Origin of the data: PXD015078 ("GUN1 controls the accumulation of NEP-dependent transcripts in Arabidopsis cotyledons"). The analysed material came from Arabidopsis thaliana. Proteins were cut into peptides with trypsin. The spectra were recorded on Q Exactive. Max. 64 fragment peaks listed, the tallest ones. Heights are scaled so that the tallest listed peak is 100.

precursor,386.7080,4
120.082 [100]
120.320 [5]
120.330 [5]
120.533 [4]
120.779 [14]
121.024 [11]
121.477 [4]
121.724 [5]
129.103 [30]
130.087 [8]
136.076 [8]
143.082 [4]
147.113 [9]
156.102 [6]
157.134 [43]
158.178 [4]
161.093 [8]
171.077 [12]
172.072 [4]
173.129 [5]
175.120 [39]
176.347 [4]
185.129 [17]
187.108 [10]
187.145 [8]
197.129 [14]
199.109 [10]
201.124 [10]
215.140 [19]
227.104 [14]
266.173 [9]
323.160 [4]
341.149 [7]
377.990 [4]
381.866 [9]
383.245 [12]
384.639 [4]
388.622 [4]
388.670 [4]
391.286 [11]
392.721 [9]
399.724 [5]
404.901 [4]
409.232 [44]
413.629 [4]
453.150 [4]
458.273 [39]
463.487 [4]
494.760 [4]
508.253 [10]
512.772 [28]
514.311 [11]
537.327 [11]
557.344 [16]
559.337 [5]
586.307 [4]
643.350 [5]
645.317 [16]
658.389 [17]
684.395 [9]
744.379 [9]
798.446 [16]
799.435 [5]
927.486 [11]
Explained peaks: 175.120 y1 +R, 409.232 y3 +PH, 537.327 y4 +K, 684.395 y5 +F, 798.446 y6 +N, 399.724 y6 2+, 927.486 y7 +E, 512.772 y8 2+ +P, 586.307 y9 2+ +F, 185.129 b2 +AI, 157.134 a2, 173.129 internal-IS-CO, 199.109 internal-PE-CO, 201.124 internal-IS, 227.104 internal-PE, 341.149 internal-PEN, 120.082 immonium F
Peptide candidates: {"AISTFPENFKPHR": "near certain"}
Mods: none; Elemental formula: C71H106N20O19; Monoisotopic mass: 1542.7943 Da; Precursor mass error: +5.5 ppm; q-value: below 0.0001